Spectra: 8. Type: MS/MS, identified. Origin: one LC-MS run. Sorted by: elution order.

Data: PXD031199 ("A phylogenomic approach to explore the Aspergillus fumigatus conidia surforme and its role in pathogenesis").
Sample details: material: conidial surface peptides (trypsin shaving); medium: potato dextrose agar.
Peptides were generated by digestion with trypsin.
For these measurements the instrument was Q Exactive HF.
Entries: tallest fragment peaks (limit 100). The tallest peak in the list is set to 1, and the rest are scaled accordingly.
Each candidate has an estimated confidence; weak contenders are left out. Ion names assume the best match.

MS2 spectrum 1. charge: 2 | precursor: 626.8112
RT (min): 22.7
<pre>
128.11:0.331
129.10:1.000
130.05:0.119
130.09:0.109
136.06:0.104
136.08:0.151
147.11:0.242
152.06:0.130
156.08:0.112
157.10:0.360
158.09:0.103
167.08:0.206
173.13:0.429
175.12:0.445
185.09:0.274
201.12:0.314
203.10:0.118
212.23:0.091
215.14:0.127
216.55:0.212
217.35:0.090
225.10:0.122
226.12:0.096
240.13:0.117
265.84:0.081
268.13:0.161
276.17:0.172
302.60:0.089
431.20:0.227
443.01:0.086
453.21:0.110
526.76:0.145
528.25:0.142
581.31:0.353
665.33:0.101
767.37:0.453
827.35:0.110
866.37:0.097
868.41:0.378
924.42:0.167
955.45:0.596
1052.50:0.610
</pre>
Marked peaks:
ion	m/z
y1-H2O	129.10
y1-NH3	130.09
immonium Y	136.08
y1	147.11
a2	173.13
b2	201.12
y9(2+)	526.76
y4	581.31
y6	767.37
y7	868.41
y8	955.45
y9	1052.50
Assignment: VTPSTGEYRDK
Conf.: 0.99

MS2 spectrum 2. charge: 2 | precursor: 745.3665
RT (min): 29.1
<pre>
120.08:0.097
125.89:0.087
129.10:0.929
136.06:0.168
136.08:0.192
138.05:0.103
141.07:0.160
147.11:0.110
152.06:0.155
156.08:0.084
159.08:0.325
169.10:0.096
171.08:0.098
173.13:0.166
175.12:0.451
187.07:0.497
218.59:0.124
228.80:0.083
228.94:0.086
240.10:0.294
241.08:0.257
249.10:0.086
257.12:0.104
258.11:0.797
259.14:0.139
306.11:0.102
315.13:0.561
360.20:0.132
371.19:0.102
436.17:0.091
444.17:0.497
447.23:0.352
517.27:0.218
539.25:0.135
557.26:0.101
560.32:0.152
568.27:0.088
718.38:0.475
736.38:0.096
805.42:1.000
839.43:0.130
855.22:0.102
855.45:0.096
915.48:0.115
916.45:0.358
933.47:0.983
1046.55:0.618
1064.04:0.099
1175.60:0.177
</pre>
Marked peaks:
ion	m/z
a2	159.08
y1	175.12
b2	187.07
int(EQ-H2O)	240.10
int(EQ)	258.11
b3	315.13
y3	360.20
int(QEI)	371.19
b4	444.17
y4	447.23
b5	557.26
y5	560.32
y7	718.38
y8	805.42
y9-NH3	916.45
y9	933.47
y10	1046.55
y11	1175.60
Assignment: GEQEIQSGTLSGQR
Conf.: 0.99

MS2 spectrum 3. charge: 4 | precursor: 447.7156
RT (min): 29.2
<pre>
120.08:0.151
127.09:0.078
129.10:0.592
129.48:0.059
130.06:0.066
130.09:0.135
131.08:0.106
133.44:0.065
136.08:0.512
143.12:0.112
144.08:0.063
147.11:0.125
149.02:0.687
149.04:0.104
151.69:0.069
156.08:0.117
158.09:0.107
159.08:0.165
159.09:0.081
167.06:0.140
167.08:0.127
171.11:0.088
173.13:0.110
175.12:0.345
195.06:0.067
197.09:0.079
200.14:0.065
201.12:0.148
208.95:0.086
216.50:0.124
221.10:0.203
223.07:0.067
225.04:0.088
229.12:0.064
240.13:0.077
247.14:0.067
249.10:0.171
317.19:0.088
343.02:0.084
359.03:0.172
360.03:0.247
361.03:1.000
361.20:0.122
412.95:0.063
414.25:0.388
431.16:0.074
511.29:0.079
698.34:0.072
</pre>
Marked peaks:
ion	m/z
a2	131.08
immonium Y	136.08
y1-NH3	158.09
b2	159.08
y1	175.12
int(PAA)	240.13
y3	317.19
y4	414.25
y5	511.29
Assignment: TGEYEEKHMTAPPAAR
Conf.: 0.90

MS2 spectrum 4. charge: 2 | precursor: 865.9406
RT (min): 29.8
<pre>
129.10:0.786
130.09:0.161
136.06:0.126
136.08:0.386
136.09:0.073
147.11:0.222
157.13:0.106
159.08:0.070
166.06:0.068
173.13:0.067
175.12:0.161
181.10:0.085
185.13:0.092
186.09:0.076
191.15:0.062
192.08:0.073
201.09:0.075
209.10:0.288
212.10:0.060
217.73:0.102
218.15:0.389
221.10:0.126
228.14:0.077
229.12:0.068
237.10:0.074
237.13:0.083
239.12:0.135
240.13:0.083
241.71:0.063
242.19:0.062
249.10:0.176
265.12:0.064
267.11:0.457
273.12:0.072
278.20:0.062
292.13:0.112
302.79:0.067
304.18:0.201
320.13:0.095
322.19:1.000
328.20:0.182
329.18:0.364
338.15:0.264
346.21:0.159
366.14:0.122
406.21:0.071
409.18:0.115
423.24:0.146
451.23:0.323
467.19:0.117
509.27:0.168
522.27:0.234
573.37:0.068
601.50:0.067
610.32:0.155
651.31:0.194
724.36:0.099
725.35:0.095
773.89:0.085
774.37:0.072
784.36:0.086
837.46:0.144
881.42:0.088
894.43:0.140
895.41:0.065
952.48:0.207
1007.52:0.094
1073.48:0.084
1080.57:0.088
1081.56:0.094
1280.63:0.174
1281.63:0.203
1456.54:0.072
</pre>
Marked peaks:
ion	m/z
y1-H2O	129.10
y1-NH3	130.09
immonium Y	136.08
y1	147.11
a2	157.13
b2	185.13
int(EA)	201.09
int(AH)	209.10
y2	218.15
int(LN)	228.14
int(DL)	229.12
int(TY-CO)	237.13
int(HE-CO)	239.12
int(HE-H2O)	249.10
int(TY)	265.12
int(HE)	267.11
int(YQ)	292.13
b3-H2O	304.18
int(AHE-H2O)	320.13
b3	322.19
y3-H2O	328.20
y3-NH3	329.18
int(AHE)	338.15
y3	346.21
int(AHEA)	409.18
a4	423.24
b4	451.23
y4	509.27
b5	522.27
y5	610.32
b6	651.31
y6	724.36
y13(2+)	773.89
b14-NH3(2+)	784.36
y7	837.46
b8	894.43
y8	952.48
b9	1007.52
y9	1080.57
y9+i	1081.56
y11	1280.63
y11+i	1281.63
Assignment: IAHEAEKDLNTYQAK
Conf.: 0.99

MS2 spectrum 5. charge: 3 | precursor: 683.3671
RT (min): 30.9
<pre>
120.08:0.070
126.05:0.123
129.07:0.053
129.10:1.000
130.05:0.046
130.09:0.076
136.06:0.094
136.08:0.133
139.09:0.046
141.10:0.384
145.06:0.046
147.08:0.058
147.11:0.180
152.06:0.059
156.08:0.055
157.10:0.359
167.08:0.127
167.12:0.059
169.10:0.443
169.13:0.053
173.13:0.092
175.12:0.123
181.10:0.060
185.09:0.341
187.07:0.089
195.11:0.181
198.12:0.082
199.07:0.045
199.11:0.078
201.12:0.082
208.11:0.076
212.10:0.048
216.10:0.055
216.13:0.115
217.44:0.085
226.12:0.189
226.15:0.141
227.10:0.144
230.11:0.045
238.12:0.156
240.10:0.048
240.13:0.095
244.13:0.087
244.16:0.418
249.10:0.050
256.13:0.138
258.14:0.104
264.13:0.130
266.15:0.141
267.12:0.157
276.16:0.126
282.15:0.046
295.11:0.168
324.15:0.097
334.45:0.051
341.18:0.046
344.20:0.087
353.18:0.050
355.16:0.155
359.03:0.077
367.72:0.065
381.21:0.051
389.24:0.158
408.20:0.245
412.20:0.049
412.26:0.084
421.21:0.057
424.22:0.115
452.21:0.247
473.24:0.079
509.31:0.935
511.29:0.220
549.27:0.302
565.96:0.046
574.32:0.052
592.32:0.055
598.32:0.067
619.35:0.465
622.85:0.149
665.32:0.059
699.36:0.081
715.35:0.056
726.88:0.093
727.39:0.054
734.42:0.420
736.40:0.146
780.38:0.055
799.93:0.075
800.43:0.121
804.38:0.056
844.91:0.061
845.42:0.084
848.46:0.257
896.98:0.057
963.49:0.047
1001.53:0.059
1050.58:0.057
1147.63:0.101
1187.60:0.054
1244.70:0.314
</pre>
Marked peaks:
ion	m/z
y1-H2O	129.10
y1-NH3	130.09
a2	141.10
y1	147.11
b2	169.10
y2-H2O	226.15
b3-H2O	238.12
y2	244.16
b3	256.13
int(PPA)	266.15
int(PPE)	324.15
b4	353.18
int(PEQ)	355.16
y7(2+)	367.72
y4	412.26
int(PPPE)	421.21
int(QPPT)	424.22
int(PPEQ)	452.21
y5	509.31
int(PPTSK)	511.29
int(PPPEQ)	549.27
y11(2+)	574.32
y12(2+)	622.85
y7	734.42
y15(2+)	799.93
y15(2+)+i	800.43
b8	804.38
y16(2+)	848.46
y17(2+)	896.98
y10	1050.58
y11	1147.63
y12	1244.70
Assignment: APSPPPEQPPTSKPQPPAPK
Conf.: 0.99

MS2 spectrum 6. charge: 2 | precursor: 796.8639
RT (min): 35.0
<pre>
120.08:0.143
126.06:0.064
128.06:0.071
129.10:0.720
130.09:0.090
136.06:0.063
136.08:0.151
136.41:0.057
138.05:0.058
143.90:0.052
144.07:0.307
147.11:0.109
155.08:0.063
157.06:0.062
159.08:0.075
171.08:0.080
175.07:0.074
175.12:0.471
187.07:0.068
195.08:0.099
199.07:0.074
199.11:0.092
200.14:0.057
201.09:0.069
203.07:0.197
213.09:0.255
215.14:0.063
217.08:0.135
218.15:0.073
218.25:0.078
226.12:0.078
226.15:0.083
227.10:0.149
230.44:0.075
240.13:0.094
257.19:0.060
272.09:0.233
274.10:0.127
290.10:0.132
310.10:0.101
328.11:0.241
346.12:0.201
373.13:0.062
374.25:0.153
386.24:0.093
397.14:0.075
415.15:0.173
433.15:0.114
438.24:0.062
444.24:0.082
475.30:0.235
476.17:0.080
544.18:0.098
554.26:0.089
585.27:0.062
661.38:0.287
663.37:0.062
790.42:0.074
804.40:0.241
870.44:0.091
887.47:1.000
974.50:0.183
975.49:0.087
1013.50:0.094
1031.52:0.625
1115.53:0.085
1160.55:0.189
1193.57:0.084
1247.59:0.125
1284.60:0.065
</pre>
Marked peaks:
ion	m/z
b1	144.07
int(EG-CO)	159.08
int(SD-CO)	175.07
y1	175.12
int(EG)	187.07
int(SE-H2O)	199.07
int(PE-CO)	199.11
int(AK)	200.14
int(SD)	203.07
b2-H2O	213.09
int(SE)	217.08
int(PE)	227.10
int(SDS-H2O)	272.09
int(SEG)	274.10
int(SDS)	290.10
b3-H2O	328.11
b3	346.12
y3	374.25
b4-H2O	415.15
b4	433.15
y7(2+)	444.24
y4	475.30
b5-H2O	544.18
y5	661.38
y6	790.42
y7-NH3	870.44
y7	887.47
y8	974.50
y9	1031.52
y11	1247.59
Assignment: [+42.0106]-TSDSEGSPEWTAKR
Conf.: 0.99

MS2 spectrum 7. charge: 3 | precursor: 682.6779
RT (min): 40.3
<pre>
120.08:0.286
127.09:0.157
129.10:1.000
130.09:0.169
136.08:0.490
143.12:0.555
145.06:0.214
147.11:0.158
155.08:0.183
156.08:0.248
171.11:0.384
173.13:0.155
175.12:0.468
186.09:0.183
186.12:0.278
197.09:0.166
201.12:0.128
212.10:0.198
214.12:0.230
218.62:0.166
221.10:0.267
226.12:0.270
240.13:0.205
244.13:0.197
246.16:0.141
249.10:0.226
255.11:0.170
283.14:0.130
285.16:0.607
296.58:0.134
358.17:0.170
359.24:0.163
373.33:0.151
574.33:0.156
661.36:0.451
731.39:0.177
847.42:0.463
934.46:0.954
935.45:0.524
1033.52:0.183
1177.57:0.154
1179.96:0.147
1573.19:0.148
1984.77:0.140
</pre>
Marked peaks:
ion	m/z
a2	143.12
b2	171.11
y1	175.12
int(GGV)	214.12
int(VGS-H2O)	226.12
int(VGS)	244.13
b3	285.16
int(NVGS)	358.17
y3	359.24
y5	574.33
y6	661.36
y8	847.42
y9	934.46
y10	1033.52
y12	1177.57
Assignment: AVNVGSGGVQGSVSGESNTALR
Conf.: 0.90

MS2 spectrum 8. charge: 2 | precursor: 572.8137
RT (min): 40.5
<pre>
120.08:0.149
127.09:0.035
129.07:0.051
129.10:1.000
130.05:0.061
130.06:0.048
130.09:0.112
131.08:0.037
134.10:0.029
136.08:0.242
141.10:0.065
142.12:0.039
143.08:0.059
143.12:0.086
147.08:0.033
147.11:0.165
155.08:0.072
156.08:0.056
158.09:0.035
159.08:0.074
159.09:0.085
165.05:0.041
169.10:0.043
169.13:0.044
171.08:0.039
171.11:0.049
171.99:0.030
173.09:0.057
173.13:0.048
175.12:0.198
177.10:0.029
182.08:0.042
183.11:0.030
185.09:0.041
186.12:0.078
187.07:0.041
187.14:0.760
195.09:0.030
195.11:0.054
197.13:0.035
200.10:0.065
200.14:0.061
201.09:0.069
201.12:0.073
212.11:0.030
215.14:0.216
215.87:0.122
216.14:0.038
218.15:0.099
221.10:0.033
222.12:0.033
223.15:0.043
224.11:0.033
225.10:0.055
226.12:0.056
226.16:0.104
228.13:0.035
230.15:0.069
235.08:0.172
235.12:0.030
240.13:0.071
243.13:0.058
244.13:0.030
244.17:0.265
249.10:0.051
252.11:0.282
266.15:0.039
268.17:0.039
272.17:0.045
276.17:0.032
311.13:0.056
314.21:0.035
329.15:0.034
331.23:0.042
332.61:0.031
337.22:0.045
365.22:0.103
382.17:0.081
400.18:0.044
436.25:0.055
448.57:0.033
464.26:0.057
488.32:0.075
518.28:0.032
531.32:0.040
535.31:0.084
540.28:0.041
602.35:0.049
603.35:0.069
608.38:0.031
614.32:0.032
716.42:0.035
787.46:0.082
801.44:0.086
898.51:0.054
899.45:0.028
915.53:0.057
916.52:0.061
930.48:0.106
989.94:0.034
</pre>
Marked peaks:
ion	m/z
y1-H2O	129.10
y1-NH3	130.09
y1	147.11
a2	187.14
b2-H2O	197.13
y2-H2O	200.14
y2-NH3	201.12
b2	215.14
y2	218.15
int(EAQ-H2O)	311.13
y3-NH3	314.21
int(EAQ)	329.15
y3	331.23
int(EAQA)	400.18
y5	531.32
y6	602.35
b6	614.32
y8	801.44
y9	930.48
Assignment: TLEAQAAEIAK
Conf.: 0.99